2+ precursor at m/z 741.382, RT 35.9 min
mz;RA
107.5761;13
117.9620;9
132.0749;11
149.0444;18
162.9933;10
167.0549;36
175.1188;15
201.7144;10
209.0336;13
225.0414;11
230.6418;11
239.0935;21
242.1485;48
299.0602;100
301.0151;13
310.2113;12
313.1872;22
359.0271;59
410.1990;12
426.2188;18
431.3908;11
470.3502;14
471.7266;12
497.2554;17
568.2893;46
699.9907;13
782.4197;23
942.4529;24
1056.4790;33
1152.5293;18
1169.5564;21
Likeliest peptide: AGLALNC[Carbamidomethyl]TIAAHNR
ID confidence: secure
Runners-up: none in contention
Chemical formula: C61H104N22O19S
Explained intensity: 43%
Bond coverage: 9 of 13
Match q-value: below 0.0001
Species: Nitrospira moscoviensis
Order taken from the database: A1-L3, T8-I9, H12-N13
Labelled peaks:
y1 175.1188
b3 242.1485
b4 313.1872
y3 426.2188
y8^2 471.7266
y4 497.2554
y5 568.2893
y7 782.4197
y8 942.4529
y9 1056.4790
y10-NH3 1152.5293
y10 1169.5564

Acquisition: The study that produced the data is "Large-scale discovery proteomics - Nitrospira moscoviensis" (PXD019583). Sample source (organism): Nitrospira moscoviensis. Sample details: run type: fraction series; strain: M-1; genome: NZ_CP011801.1; material: cells; medium: NOB mineral salts medium with nitrite; setting: membrane bioreactor, steady state; extract: soluble protein fraction, high pH reversed-phase fractionated; fraction: high pH fraction 6. Proteins were subjected to digestion with trypsin. Spectra from Q Exactive.